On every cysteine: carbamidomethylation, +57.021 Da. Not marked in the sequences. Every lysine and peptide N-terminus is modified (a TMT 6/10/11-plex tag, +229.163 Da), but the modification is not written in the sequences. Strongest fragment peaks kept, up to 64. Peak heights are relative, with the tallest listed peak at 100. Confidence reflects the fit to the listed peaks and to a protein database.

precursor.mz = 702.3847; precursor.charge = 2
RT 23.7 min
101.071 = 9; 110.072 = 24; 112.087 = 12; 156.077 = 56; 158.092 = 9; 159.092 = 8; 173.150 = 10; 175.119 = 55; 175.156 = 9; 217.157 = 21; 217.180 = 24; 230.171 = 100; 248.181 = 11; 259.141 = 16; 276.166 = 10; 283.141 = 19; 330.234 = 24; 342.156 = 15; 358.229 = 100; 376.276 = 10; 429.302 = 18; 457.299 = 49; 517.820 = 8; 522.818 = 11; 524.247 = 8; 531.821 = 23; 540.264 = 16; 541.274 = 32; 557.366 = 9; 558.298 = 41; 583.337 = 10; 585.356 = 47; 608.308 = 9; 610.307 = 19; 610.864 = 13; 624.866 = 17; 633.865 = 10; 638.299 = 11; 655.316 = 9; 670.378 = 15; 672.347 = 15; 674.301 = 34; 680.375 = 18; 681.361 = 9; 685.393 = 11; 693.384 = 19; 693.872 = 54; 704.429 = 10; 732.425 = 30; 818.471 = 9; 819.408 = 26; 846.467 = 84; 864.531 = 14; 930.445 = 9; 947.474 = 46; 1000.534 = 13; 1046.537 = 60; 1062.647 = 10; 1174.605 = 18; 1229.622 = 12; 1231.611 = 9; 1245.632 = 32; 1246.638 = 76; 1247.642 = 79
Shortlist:
1. QVQFNPGQTR, probability 99%
Chemical formula: C58[13C]4H99N18[15N]O18 | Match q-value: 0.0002 | Source protein: FRAS1 related extracellular matrix 2 (Frem2, D3ZG74) | Position in protein: 1878-1887 | Taxon: Rattus norvegicus | Order not shown by the fragments: P6-G7
Peak assignments: 101.071 imm Q | 112.087 imm R-NH3 | 158.092 y1-NH3 | 175.119 y1 | 230.171 intact tag | 259.141 y2-NH3 | 276.166 y2 | 283.141 internal-PGQ | 330.234 a1 | 358.229 b1 | 429.302 a2 | 457.299 b2 | 541.274 y5-NH3 | 557.366 a3 | 558.298 y5 | 585.356 b3 | 655.316 y6-NH3 | 672.347 y6 | 693.384 p-H2O++ | 693.872 p-NH3++ | 704.429 a4 | 732.425 b4 | 818.471 a5 | 819.408 y7 | 846.467 b5 | 930.445 y8-NH3 | 947.474 y8 | 1000.534 b7 | 1046.537 y9

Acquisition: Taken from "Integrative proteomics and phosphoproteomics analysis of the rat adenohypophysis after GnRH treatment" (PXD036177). Taxon: Rattus norvegicus. The sample: material: adenohypophysis; multiplexed conditions: negative control and GnRH (gonadorelin) treated. Protein cleavage by trypsin. Instrument: Q Exactive HF, HCD.